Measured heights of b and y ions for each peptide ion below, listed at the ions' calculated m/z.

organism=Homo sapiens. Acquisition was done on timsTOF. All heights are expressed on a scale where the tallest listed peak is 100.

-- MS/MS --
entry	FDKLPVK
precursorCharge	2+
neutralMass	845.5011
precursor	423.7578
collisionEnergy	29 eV
m=246.181 i=100.0 (y(2))
m=343.234 i=94.0 (y(3))
m=391.198 i=35.7 (b(3))
m=456.318 i=78.6 (y(4))
m=504.282 i=69.0 (b(4))
m=584.413 i=83.3 (y(5))
m=601.334 i=60.7 (b(5))
m=699.440 i=81.0 (y(6))
m=700.403 i=66.7 (b(6))

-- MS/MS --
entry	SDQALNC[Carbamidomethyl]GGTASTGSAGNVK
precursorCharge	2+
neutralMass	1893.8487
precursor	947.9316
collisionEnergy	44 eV
m=331.125 i=100.0 (b(3))
m=402.162 i=86.1 (b(4))
m=488.283 i=47.8 (y(5))
m=515.246 i=59.1 (b(5))
m=575.315 i=59.1 (y(6))
m=629.289 i=29.6 (b(6))
m=632.336 i=69.6 (y(7))
m=733.384 i=60.0 (y(8))
m=789.320 i=46.1 (b(7))
m=820.416 i=29.6 (y(9))
m=846.341 i=59.1 (b(8))
m=891.453 i=23.5 (y(10))
m=903.362 i=66.1 (b(9))
m=1049.522 i=23.5 (y(12))
m=1106.544 i=89.6 (y(13))
m=1266.574 i=38.3 (y(14))
m=1493.701 i=43.5 (y(16))

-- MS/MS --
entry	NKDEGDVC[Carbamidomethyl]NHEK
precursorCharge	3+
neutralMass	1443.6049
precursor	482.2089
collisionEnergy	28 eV
m=358.172 i=100.0 (b(3))
m=487.215 i=55.3 (b(4))
m=527.257 i=91.7 (y(4))
m=659.263 i=92.9 (b(6))
m=687.288 i=84.7 (y(5))
m=758.332 i=57.7 (b(7))
m=786.356 i=52.9 (y(6))
m=918.362 i=49.4 (b(8))

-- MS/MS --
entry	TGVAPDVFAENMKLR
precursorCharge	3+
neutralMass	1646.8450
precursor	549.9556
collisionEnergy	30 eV
m=426.235 i=16.9 (b(5))
m=611.816 i=100.0 (y(10)++)
m=640.330 i=29.8 (b(7))
m=661.381 i=40.5 (y(5))
m=737.374 i=46.6 (b(14)++)
m=790.424 i=28.1 (y(6))
m=987.478 i=39.9 (b(10))
m=1008.530 i=42.7 (y(8))

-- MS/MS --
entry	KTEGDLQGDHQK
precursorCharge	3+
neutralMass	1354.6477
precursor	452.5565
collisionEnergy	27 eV
m=275.171 i=89.0 (y(2))
m=412.230 i=75.6 (y(3))
m=416.214 i=79.2 (b(4))
m=499.239 i=100.0 (y(9)++)
m=531.241 i=84.1 (b(5))
m=541.249 i=45.1 (b(10)++)
m=584.279 i=65.9 (y(5))
m=825.421 i=13.4 (y(7))
m=997.470 i=82.9 (y(9))

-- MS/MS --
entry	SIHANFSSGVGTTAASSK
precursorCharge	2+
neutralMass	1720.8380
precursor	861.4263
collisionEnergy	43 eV
m=338.182 i=58.9 (b(3))
m=392.214 i=86.3 (y(4))
m=409.219 i=48.4 (b(4))
m=463.251 i=85.3 (y(5))
m=523.262 i=80.0 (b(5))
m=564.299 i=93.7 (y(6))
m=670.331 i=52.6 (b(6))
m=722.368 i=94.7 (y(8))
m=844.395 i=72.6 (b(8))
m=901.416 i=67.4 (b(9))
m=965.490 i=100.0 (y(11))
m=1000.485 i=24.2 (b(10))
m=1052.522 i=64.2 (y(12))
m=1057.506 i=100.0 (b(11))

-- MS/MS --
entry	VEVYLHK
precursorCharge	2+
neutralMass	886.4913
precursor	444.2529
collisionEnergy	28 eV
m=328.187 i=100.0 (b(3))
m=397.256 i=92.7 (y(3))
m=560.319 i=92.7 (y(4))
m=659.388 i=56.1 (y(5))
m=788.430 i=74.4 (y(6))

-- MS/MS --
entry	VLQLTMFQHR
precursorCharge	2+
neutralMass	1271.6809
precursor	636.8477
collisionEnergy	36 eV
m=213.160 i=45.0 (b(2))
m=312.178 i=29.5 (y(2))
m=341.218 i=69.1 (b(3))
m=440.236 i=56.4 (y(3))
m=587.305 i=36.2 (y(4))
m=718.345 i=32.9 (y(5))
m=819.393 i=51.0 (y(6))
m=932.477 i=100.0 (y(7))
m=1060.536 i=38.3 (y(8))

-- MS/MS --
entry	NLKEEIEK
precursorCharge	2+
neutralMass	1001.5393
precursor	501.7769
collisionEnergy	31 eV
m=276.155 i=88.7 (y(2))
m=518.282 i=49.2 (y(4))
m=614.314 i=63.7 (b(5))
m=647.325 i=70.9 (y(5))
m=727.398 i=33.1 (b(6))
m=775.420 i=100.0 (y(6))
m=856.441 i=51.6 (b(7))

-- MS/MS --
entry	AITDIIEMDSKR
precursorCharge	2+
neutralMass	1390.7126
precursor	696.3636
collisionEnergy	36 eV
m=401.203 i=82.9 (b(4))
m=505.273 i=76.3 (y(4))
m=627.371 i=79.0 (b(6))
m=765.356 i=59.2 (y(6))
m=878.440 i=76.3 (y(7))
m=991.524 i=30.3 (y(8))
m=1106.551 i=85.5 (y(9))
m=1207.599 i=100.0 (y(10))